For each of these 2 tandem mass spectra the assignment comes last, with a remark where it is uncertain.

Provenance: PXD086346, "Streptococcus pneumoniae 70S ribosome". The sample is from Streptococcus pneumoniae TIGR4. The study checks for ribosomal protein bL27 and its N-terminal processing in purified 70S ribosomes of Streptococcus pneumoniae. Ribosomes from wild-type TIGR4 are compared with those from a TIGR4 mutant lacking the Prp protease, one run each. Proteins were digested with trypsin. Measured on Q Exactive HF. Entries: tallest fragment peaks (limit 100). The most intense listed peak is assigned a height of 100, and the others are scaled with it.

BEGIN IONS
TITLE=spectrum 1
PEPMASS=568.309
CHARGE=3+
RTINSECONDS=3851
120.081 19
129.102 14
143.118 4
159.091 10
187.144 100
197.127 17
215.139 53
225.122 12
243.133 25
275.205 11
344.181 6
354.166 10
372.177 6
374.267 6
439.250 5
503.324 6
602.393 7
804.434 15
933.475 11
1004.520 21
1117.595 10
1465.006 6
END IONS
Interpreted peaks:
275.205,y2+
374.267,y3+
503.324,y4+
602.393,y5+
804.434,y7+
933.475,y8+
1004.520,y9+
1117.595,y10+
215.139,b2+
344.181,b3+
129.102,y1-H2O+
197.127,b2-H2O+
439.250,b4-H2O+
187.144,a2+
225.122,internal LE-H2O
243.133,internal LE
354.166,internal ELE-H2O
372.177,internal ELE
Interpretation: TLELEIAESDVEVKK
Est. probability: 0.50
Could also be: TIELEIAESDVEVKK (0.50)
Neutral mass: 1701.905 Da

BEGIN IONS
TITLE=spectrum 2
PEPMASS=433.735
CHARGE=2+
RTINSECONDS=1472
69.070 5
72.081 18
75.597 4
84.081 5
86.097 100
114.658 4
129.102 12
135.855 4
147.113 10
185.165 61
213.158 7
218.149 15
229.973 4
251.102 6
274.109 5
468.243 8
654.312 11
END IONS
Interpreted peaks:
147.113,y1+
218.149,y2+
468.243,y4+
654.312,y6+
213.158,b2+
129.102,y1-H2O+
185.165,a2+
251.102,internal SY
72.081,imm V
84.081,imm K-NH3
86.097,imm L/I
Interpretation: IVGESYAK
Est. probability: 0.99
Calculated monoisotopic mass: 865.4545 Da
Share of listed intensity explained: 91%
Protein match: Choline binding protein A (cbpA, A0A0H2US50)
Location: 85-92
Neutral mass: 865.455 Da